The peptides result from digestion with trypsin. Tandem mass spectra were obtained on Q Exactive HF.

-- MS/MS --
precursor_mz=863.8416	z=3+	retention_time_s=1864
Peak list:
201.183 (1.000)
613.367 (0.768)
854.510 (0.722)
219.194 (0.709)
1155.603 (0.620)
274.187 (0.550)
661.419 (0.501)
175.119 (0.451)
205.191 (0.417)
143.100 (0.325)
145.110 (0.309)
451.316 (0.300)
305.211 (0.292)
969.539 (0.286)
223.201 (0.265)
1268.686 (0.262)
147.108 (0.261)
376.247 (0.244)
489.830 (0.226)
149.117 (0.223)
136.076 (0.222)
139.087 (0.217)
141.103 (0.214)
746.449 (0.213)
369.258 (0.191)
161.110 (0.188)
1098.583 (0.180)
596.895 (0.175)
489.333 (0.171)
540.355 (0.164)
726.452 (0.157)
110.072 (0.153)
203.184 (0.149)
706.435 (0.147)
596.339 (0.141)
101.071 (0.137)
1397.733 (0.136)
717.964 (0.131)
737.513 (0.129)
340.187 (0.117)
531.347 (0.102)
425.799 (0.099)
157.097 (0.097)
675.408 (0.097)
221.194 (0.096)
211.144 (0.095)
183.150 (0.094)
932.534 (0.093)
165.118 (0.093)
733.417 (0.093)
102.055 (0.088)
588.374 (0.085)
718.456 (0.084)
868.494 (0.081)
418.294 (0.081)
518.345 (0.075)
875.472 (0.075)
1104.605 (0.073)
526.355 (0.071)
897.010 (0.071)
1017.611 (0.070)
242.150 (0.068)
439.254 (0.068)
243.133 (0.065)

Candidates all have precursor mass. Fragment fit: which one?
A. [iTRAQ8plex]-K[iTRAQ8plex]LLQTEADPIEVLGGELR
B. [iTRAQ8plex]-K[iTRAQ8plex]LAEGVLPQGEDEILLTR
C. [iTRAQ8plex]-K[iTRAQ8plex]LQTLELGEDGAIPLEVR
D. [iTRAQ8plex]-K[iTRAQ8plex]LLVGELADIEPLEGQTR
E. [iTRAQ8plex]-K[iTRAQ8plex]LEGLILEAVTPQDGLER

C, peptide [iTRAQ8plex]-K[iTRAQ8plex]LQTLELGEDGAIPLEVR. In terms of matched b and y ions, the counts are 8 for A, 4 for B, 21 for C, 4 for D and 4 for E.

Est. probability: 99%
Fragment annotation: y1 175.119 | y2 274.187 | y5 613.367 | y6 726.452 | y8 854.510 | y9 969.539 | y10 1098.583 | y11 1155.603 | y12 1268.686 | y13 1397.733 | b1 737.513 | b1++ 369.258 | b2++ 425.799 | b3++ 489.830 | b4++ 540.355 | b5++ 596.895 | b6++ 661.419 | b7++ 717.964 | b10++ 868.494 | b11++ 897.010 | b12++ 932.534 | y5-NH3 596.339 | b4-H2O++ 531.347 | int IP-CO 183.150 | int IP 211.144 | int LQ 242.150 | int LE 243.133 | int PLE 340.187 | int PLEV 439.254 | Imm-Q 101.071 | Imm-E 102.055 | cleaved tag 305.211